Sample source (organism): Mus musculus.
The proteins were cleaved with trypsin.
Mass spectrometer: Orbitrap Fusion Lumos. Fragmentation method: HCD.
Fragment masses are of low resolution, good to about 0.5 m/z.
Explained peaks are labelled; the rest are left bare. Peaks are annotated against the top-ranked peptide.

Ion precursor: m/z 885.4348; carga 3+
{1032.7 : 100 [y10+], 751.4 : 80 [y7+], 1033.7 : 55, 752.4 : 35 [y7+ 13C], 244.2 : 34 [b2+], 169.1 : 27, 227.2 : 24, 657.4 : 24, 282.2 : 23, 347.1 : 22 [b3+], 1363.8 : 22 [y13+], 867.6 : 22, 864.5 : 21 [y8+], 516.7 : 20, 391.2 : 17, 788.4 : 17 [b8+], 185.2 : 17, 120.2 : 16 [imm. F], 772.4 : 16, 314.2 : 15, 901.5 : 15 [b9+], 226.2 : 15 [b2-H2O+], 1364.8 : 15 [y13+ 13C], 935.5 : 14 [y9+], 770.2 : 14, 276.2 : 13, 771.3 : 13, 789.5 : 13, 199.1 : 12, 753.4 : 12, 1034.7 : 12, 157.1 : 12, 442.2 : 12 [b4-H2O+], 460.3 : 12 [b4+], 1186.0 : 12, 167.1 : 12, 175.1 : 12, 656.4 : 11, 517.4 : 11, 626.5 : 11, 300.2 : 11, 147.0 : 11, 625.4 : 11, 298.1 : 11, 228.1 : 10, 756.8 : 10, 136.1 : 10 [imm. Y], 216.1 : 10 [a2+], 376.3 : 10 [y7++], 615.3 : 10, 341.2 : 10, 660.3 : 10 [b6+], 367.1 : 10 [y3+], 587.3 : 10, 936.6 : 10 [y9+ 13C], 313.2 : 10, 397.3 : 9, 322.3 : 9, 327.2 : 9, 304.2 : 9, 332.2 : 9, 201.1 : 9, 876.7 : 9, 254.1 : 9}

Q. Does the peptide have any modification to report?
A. No, nothing to report.

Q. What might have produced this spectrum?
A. NECLEAGALFQDPSFPALPSSLGYK 0.99

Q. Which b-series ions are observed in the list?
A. b2, b3, b4, b6, b8 and b9.

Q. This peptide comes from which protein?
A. Calpain-2 catalytic subunit (Capn2, O08529), residues 37 to 61.

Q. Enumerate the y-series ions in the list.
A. y3, y7, y8, y9, y10 and y13.